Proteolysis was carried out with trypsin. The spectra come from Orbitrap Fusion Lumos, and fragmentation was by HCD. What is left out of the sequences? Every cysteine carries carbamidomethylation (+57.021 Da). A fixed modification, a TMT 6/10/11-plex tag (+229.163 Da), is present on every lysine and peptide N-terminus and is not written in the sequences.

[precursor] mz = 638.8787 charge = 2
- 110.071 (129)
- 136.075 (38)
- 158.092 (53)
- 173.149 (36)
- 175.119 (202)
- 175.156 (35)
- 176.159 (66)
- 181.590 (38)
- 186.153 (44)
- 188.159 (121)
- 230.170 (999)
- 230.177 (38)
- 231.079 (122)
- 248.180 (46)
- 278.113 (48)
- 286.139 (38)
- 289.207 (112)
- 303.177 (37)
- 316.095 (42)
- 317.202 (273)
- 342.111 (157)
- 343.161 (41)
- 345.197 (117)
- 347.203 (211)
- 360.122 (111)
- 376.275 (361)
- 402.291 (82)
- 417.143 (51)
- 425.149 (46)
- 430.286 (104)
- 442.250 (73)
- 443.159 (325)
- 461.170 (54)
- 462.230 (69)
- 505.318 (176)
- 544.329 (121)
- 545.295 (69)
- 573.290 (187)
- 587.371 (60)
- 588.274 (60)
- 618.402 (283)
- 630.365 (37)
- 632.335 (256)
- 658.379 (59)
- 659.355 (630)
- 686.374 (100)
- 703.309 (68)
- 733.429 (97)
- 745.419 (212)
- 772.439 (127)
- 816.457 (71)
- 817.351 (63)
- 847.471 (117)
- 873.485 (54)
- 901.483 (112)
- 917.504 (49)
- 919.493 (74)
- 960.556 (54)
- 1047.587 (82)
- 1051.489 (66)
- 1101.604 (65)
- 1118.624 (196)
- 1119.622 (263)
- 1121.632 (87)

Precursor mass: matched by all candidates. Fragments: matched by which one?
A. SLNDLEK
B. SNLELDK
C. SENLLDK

Option A: SLNDLEK.

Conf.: high
Peak identities:
230.170: intact tag
289.207: a1
317.202: b1
343.161: int. LND
376.275: y1
402.291: a2
430.286: b2
505.318: y2
544.329: b3
618.402: y3
630.365: p-NH3^2
659.355: b4
733.429: y4
772.439: b5
847.471: y5
873.485: a6
901.483: b6
960.556: y6